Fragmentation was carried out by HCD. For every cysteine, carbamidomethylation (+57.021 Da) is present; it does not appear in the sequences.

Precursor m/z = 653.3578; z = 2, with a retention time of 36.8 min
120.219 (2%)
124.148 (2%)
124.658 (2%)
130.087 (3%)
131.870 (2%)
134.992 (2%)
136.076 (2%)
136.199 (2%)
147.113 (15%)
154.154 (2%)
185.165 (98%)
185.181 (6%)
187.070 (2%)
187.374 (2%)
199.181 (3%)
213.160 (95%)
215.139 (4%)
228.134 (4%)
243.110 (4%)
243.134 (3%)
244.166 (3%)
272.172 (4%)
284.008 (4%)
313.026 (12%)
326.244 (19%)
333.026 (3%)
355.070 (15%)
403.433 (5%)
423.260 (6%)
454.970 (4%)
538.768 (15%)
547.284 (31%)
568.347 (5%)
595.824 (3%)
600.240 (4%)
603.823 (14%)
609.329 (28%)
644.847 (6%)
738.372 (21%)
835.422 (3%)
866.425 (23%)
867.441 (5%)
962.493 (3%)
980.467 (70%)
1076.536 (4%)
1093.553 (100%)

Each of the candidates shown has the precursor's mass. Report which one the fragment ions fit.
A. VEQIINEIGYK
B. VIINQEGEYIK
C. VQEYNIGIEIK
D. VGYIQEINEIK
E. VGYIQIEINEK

Candidate B.

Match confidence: confident, 99%
Fragment assignments: 130.09 (y1-NH3), 136.08 (imm. Y), 147.11 (y1), 185.17 (a2), 187.07 (int. EG), 213.16 (b2), 228.13 (int. IN), 243.11 (int. NQ), 326.24 (b3), 423.26 (y3), 538.77 (y9-NH3++), 547.28 (y9++), 568.35 (b5), 603.82 (y10++), 609.33 (y5), 644.85 (precursor-NH3++), 738.37 (y6), 866.43 (y7), 980.47 (y8), 1076.54 (y9-NH3), 1093.55 (y9)